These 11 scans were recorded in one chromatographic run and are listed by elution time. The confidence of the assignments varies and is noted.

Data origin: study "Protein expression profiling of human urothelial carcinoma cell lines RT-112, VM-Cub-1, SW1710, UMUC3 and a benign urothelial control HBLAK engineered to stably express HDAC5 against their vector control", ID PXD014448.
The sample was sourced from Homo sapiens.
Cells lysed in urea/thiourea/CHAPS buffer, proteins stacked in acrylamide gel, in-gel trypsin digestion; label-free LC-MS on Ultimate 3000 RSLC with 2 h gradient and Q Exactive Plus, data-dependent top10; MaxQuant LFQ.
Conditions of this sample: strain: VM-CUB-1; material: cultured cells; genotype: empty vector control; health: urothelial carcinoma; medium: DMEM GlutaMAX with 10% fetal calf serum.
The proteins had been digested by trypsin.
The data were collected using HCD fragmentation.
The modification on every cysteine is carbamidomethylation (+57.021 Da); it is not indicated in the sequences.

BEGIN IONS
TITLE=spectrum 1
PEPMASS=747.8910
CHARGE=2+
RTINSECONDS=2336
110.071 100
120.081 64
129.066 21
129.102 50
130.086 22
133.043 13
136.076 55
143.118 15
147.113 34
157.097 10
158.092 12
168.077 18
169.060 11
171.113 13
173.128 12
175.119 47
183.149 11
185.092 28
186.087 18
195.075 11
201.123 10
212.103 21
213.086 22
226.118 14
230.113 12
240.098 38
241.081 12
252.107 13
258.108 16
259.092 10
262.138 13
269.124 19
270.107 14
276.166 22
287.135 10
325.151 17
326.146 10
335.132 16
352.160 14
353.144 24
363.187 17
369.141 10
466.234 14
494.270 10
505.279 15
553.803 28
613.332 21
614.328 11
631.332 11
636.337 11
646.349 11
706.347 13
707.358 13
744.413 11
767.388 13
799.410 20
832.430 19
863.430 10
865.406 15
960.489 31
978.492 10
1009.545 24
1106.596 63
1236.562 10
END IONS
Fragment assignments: none
Best hit: unidentified

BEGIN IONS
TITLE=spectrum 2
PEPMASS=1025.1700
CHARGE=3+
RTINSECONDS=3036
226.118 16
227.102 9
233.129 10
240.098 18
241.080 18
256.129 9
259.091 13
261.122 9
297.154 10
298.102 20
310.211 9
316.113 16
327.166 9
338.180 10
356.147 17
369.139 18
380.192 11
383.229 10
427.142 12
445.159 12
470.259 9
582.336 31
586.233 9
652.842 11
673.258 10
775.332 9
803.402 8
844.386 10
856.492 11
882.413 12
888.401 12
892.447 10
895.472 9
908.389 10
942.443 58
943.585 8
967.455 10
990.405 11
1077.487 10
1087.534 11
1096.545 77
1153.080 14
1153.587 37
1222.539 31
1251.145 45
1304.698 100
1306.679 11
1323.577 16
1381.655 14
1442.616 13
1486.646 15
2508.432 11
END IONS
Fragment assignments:
256.129  internal-PSA
298.102  b3-H2O
310.211  internal-PVL
316.113  b3
356.147  internal-PEE
427.142  b4-H2O
445.159  b4
586.233  internal-PEETE
652.842  y13++
882.413  b8
1087.534  y21-H2O++
1096.545  y21++
1153.080  y22++
1153.587  y22++ iso1
1251.145  y24++
1304.698  y13
1306.679  y25-NH3++
Best hit: EGEEQPVLPEETESSKPGPSAHDLAAQLK - toss-up

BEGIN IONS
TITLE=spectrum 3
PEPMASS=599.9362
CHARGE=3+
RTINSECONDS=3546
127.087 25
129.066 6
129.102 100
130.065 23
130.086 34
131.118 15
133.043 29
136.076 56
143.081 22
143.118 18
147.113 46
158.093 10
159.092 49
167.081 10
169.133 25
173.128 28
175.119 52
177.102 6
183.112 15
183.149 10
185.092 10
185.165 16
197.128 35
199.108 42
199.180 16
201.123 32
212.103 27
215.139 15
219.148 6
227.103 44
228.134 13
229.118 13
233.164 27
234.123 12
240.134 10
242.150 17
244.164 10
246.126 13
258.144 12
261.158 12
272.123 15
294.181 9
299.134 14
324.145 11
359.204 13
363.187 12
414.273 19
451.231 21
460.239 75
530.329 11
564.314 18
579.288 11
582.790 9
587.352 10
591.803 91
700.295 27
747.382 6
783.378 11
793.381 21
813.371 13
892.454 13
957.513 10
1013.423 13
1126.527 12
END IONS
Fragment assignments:
129.102  y1-H2O
130.086  y1-NH3
133.043  immonium C(cam)
147.113  y1
159.092  immonium W
169.133  a2
197.128  b2
258.144  y2-H2O
363.187  y3
460.239  y4
579.288  y5-H2O
783.378  y6
1013.423  y8
Best hit: VPEWCLDDWHPSEK - near certain
Bonds covered: 6 of 13
Protein: NADH dehydrogenase [ubiquinone] 1 beta subcomplex subunit 9 (NDUFB9, Q9Y6M9)

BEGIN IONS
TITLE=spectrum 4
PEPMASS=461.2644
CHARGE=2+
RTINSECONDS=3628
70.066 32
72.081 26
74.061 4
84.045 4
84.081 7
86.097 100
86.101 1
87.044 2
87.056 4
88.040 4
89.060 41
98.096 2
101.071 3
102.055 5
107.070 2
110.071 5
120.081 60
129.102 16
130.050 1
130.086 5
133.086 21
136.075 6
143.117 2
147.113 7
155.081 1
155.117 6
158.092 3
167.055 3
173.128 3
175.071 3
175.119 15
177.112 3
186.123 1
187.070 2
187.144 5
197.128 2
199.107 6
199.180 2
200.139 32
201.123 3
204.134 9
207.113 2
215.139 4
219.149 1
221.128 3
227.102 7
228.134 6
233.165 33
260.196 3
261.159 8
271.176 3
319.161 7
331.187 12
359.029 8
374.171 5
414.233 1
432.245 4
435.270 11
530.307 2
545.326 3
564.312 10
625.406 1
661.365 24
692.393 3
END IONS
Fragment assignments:
70.066  immonium P
84.045  immonium E-H2O
86.097  immonium L/I
102.055  immonium E
120.081  immonium F
158.092  y1-NH3
175.119  y1
199.107  internal-PE-CO
227.102  internal-PE
233.165  a2
261.159  b2
271.176  y2-NH3
331.187  y5++
374.171  internal-PEF
435.270  y3
564.312  y4
661.365  y5
Best hit: FIPEFIR - toss-up

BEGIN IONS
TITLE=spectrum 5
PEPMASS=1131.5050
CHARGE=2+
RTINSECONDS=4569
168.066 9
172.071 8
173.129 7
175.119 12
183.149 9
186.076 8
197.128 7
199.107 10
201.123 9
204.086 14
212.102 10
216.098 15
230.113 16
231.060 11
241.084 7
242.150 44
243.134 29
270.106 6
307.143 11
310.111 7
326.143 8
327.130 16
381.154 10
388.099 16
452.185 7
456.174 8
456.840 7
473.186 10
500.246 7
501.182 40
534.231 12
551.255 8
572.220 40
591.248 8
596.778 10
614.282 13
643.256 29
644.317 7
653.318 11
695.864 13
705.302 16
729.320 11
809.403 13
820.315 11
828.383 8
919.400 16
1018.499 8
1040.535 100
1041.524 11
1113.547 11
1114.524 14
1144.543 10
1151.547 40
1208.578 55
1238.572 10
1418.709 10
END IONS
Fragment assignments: none
Best hit: no reliable match

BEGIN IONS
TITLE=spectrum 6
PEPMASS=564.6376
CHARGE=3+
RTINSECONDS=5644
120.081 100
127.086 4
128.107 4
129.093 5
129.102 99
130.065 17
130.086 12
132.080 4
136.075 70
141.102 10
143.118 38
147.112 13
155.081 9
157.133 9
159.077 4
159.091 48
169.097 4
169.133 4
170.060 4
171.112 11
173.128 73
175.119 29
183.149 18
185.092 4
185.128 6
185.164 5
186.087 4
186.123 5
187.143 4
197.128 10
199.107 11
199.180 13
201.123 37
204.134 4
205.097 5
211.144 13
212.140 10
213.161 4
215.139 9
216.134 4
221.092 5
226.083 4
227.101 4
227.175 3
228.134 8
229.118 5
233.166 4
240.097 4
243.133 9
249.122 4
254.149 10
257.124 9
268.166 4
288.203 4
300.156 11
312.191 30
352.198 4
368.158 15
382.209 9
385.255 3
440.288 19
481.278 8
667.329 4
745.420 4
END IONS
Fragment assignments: none
Best hit: unassigned

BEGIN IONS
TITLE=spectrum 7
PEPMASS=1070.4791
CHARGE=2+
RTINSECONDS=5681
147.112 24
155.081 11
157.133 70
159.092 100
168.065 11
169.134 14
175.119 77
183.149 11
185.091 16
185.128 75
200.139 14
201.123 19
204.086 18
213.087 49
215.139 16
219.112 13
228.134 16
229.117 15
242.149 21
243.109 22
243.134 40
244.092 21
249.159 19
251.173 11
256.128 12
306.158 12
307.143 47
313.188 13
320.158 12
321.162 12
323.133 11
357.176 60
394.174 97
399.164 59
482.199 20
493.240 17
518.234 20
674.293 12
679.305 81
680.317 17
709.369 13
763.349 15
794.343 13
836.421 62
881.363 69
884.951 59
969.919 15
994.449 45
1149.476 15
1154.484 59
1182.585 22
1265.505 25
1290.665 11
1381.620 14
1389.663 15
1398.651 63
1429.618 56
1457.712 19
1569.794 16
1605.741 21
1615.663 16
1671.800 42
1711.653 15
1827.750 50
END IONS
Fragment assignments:
147.112  y1
157.133  a2
159.092  immonium W
185.091  internal-PD-CO
185.128  b2
201.123  internal-LS
213.087  internal-PD
229.117  internal-EV
242.149  internal-LQ
307.143  y2
313.188  b3
394.174  y3
399.164  internal-PDW
493.240  y4
674.293  internal-PDWFQ
679.305  y6
794.343  y7
881.363  y8
969.919  y16-NH3++
994.449  y9
1154.484  y10
1265.505  y11-NH3
1429.618  y12
1615.663  y13
1827.750  y15
Best hit: ALQPDWFQCLSDGEVSCK - near certain
Bonds covered: 13 of 17
Protein: Queuine tRNA-ribosyltransferase accessory subunit 2 (QTRT2, Q9H974)

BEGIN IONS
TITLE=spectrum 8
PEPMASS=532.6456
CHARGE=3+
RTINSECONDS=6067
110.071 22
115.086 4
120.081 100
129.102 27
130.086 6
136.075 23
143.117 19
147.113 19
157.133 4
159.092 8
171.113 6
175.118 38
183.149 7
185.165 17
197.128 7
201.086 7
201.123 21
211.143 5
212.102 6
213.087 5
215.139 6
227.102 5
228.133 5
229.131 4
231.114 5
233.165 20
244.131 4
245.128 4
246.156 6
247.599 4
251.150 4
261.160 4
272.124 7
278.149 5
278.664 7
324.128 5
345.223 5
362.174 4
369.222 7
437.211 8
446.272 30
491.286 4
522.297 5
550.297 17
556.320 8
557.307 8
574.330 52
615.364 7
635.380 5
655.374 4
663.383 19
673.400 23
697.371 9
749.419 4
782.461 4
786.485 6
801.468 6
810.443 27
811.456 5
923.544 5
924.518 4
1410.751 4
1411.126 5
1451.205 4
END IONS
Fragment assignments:
110.071  immonium H
120.081  immonium F
143.117  internal-VA-CO
171.113  internal-VA
175.118  y1
201.123  internal-TV
228.133  internal-VQ
229.131  y2-NH3
233.165  internal-LF-CO
246.156  y2
251.150  internal-HL
261.160  internal-LF
278.664  y5-H2O++
324.128  b3
345.223  y3
437.211  b4
446.272  y4
550.297  b5
556.320  y5-H2O
557.307  y5-NH3
574.330  y5
663.383  b6
673.400  y6
786.485  y7
810.443  b7
923.544  b8
Best hit: GEHLLLFLVQTVAR - near certain
Bonds covered: 11 of 13
Protein: E3 ubiquitin-protein ligase UBR5 (UBR5, O95071)

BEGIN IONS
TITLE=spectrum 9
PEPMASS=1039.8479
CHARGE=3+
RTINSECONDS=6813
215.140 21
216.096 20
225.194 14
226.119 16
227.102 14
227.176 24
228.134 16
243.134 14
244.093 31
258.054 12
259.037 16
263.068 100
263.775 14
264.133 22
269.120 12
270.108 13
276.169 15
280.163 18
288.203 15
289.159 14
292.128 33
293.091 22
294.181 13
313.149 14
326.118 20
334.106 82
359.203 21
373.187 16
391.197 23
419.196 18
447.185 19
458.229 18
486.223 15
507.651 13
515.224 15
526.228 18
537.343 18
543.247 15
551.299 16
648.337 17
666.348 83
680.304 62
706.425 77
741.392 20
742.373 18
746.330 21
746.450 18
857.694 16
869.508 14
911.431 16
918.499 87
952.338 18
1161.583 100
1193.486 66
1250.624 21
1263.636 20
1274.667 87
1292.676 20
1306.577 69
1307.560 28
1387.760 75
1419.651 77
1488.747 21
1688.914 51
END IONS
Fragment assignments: none
Best hit: unassigned

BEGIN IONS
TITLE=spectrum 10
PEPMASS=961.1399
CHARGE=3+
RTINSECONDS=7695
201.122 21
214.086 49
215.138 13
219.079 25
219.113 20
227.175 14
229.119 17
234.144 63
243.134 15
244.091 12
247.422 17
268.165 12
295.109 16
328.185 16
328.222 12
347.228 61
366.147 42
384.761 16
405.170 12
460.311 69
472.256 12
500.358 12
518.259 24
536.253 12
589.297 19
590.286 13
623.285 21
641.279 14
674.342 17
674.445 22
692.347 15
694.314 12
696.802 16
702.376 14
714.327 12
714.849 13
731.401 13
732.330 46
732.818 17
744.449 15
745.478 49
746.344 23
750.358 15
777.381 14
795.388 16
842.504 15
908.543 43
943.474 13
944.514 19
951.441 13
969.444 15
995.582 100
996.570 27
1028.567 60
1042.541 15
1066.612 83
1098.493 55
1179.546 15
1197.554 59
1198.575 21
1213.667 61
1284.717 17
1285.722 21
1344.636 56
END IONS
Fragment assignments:
229.119  a2
234.144  y2
328.222  internal-TII
347.228  y3
366.147  internal-FM(+15.99)A
460.311  y4
674.445  y6
745.478  y7
908.543  y8
995.582  y9
1066.612  y10
1197.554  y21-NH3++
1284.717  y12
1285.722  y12 iso1
Best hit: (+42.01)-VDLTQVM(+15.99)DDEVFM(+15.99)AFASYATIILSK - very likely
Bonds covered: 9 of 24
Protein: Microsomal glutathione S-transferase 1 (MGST1, P10620)

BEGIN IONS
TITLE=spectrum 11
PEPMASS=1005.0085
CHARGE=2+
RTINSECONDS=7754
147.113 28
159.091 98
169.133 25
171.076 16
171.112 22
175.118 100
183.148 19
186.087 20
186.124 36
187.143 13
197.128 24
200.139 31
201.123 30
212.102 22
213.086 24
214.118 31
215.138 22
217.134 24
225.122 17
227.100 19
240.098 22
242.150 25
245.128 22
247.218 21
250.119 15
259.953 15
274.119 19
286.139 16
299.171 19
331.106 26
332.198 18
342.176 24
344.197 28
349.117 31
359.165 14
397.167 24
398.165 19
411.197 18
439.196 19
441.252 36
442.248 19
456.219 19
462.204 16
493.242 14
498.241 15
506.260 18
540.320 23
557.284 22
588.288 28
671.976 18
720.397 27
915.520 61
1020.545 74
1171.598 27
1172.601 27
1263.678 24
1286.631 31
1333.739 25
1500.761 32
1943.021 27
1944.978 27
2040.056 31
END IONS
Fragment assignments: none
Best hit: no confident match